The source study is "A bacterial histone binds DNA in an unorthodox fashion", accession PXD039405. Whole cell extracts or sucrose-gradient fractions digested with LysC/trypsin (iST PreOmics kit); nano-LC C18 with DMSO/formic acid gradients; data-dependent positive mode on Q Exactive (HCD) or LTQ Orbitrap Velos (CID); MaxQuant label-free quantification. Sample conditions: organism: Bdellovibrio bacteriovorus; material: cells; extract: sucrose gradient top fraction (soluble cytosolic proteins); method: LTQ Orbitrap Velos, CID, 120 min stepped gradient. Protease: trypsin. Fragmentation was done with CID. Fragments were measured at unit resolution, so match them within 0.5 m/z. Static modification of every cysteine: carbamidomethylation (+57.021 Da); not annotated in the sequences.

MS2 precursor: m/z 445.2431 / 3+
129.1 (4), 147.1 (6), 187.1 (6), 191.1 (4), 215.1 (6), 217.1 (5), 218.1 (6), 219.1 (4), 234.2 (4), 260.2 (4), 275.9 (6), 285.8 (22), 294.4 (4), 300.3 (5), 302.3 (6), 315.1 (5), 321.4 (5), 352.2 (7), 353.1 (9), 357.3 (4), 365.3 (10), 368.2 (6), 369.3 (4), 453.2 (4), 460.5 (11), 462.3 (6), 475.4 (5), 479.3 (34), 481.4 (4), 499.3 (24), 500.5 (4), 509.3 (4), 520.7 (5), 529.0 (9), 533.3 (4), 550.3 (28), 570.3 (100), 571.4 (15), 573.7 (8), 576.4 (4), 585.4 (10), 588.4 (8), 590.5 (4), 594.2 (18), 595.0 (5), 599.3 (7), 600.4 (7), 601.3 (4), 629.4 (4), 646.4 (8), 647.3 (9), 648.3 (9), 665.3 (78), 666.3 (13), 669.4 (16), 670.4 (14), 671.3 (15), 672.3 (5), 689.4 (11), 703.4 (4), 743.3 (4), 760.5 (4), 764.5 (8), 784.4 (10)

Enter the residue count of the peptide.
Number of residues: 13.

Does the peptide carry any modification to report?
Yes, it is modified: oxidation on M12.

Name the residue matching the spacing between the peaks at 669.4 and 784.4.
The two peaks differ by 115.0; this matches aspartate (D), residue mass 115.0.

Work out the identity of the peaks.
y1-H2O at 129.1, y1 at 147.1, b6++ at 285.8, y3 at 365.3, b4-H2O at 368.2, y4 at 479.3, b5 at 499.3, b5 isotope at 500.5, y5-NH3 at 533.3, y5 at 550.3, b6 at 570.3, b6 isotope at 571.4, b12-H2O++ at 585.4, b12++ or y12-H2O++ at 594.2, y6 at 665.3, y6 isotope at 666.3, b7 at 669.4, y7 at 764.5, b8 at 784.4

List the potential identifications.
KGTVIAVDANAM(+15.99)K
Certainty: 0.99

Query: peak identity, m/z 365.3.
The peak at m/z 365.3 belongs to y3, i.e. the last 3 residues (AMK), charge 1+.

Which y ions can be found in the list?
y1, y3, y4, y5, y6 and y7.